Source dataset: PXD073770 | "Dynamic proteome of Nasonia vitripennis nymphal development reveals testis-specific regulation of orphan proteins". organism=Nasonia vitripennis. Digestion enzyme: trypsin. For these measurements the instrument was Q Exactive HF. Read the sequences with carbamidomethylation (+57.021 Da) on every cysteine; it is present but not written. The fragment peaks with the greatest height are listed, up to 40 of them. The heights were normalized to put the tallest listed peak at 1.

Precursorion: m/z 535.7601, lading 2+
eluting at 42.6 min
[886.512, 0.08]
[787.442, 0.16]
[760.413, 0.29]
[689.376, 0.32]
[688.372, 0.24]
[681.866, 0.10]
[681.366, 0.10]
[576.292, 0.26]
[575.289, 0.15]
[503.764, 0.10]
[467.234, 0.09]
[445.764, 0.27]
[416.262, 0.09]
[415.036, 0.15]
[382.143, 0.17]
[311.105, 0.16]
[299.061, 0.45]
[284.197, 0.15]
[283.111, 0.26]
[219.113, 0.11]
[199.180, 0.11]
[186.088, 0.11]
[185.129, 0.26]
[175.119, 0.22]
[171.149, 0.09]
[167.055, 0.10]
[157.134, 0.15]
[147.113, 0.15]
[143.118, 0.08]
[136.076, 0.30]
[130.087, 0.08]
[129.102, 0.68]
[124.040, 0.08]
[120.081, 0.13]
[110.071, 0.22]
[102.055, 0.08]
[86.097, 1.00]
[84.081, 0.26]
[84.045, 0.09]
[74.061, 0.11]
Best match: M[+15.9949]YAICGAIR
How sure: 0.99
Other possibilities: n/a
Modified residues: oxidation on M1
Explained intensity: 40%
Bonds covered: 5 of 8
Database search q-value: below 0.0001
Source protein: Small ribosomal subunit protein eS21 (A0A7M7IPR2)
Residues: 68-76
Organism: Nasonia vitripennis
Measured neutral mass: 1069.506 Da
Order not shown by the fragments: M1-Y2, G6-I8
Explained peaks: 175.119 -> y1, 416.262 -> y4, 576.292 -> y5, 689.376 -> y6, 760.413 -> y7, 311.105 -> b2, 382.143 -> b3, 283.111 -> a2, 503.764 -> parent-CH4SO(2+), 86.097 -> imm. L/I, 136.076 -> imm. Y